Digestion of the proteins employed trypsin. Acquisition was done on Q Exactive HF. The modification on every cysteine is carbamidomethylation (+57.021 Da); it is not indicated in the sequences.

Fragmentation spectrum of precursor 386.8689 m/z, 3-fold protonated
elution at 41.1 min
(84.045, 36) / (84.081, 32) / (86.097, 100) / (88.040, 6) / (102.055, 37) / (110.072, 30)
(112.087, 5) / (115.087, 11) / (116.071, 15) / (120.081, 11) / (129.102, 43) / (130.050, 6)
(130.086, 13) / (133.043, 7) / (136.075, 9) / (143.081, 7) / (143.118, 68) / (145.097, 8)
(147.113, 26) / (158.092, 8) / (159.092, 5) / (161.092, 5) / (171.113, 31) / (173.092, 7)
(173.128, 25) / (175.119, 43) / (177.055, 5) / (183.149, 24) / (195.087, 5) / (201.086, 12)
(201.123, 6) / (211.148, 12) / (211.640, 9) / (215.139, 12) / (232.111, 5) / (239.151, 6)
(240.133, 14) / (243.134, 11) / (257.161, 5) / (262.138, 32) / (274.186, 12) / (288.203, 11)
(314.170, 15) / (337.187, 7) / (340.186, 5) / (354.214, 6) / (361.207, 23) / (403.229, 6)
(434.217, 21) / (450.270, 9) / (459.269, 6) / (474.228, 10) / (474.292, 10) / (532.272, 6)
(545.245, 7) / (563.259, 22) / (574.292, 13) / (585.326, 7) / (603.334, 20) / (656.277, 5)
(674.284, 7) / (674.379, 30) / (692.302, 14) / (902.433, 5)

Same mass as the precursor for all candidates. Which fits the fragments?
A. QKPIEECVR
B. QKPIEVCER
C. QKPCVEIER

Final answer: A, QKPIEECVR.

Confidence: 99%
Annotated peaks:
| m/z | ion |
|---|---|
| 86.10 | Imm-L/I |
| 175.12 | y1 |
| 102.06 | Imm-E |
| 84.05 | Imm-E-H2O |
| 84.08 | Imm-K-NH3 |
| 563.26 | y4 |
| 434.22 | y3 |
| 240.13 | b2-NH3 |
| 692.30 | y5 |
| 274.19 | y2 |
| 120.08 | b2-H2O(2+) |
| 450.27 | b4-NH3 |
| 158.09 | y1-NH3 |
| 337.19 | b3-NH3 |
| 133.04 | Imm-C(cam) |
| 545.25 | y4-H2O |
| 239.15 | b2-H2O |
| 354.21 | b3 |
| 257.16 | b2 |
| 340.19 | int(PIE) |
| 902.43 | y7 |
| 112.09 | Imm-R-NH3 |